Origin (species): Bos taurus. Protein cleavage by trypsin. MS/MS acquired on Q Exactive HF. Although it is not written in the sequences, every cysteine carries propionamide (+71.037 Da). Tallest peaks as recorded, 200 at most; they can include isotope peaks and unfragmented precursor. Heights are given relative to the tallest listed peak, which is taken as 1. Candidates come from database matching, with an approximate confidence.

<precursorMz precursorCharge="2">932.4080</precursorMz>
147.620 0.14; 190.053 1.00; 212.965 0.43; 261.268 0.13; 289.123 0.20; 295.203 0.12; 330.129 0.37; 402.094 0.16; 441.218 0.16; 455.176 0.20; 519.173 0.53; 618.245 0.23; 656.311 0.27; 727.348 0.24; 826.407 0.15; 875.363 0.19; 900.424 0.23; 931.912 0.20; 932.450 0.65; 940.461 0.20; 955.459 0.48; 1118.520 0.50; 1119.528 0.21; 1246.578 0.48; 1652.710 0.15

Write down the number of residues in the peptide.
Peptide length = 15 residues.

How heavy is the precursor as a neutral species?
Take the m/z, subtract 1.00728, multiply what remains by 2, and you get 1862.801 Da.

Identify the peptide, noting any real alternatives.
[Acetyl]-M[Oxidation]VDDVQYEVASQHER (99%)

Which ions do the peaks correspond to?
441.218 (y3), 656.311 (y5), 727.348 (y6), 826.407 (y7), 955.459 (y8), 1118.520 (y9), 1246.578 (y10), 190.053 (b1), 289.123 (b2), 519.173 (b4), 618.245 (b5), 455.176 (b4-64), 330.129 (int. VDD), 1119.528 (y9 13C)

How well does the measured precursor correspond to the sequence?
The error is -4.9 ppm relative to the theoretical m/z of 932.4125.